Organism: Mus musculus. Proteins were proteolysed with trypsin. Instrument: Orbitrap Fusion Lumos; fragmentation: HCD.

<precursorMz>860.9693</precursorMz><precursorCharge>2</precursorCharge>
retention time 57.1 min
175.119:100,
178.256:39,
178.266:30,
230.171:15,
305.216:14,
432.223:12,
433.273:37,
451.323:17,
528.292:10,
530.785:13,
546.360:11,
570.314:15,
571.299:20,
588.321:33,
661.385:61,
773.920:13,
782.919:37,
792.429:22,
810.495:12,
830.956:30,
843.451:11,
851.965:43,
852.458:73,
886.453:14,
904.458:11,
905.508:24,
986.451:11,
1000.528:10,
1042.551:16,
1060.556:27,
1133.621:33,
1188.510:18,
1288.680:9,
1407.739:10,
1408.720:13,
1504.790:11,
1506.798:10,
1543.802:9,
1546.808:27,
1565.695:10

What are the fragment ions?
175.119: y1 +R
588.321: y4 +EQR
1060.556: y8
530.785: y8^2
1288.680: y10 +LD
433.273: b1 +(+304.21)-Q
546.360: b2 +L
661.385: b3 +D
792.429: b4 +M
905.508: b5 +I
1133.621: b7 +LD
1546.808: b10 +EQR
773.920: b10^2
570.314: y4-H2O
571.299: y4-NH3
1042.551: y8-H2O
851.965: parent-H2O^2
852.458: parent-NH3^2
305.216: tag ion

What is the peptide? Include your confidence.
(+304.21)-QLDMILDEQRR (confidence 99%)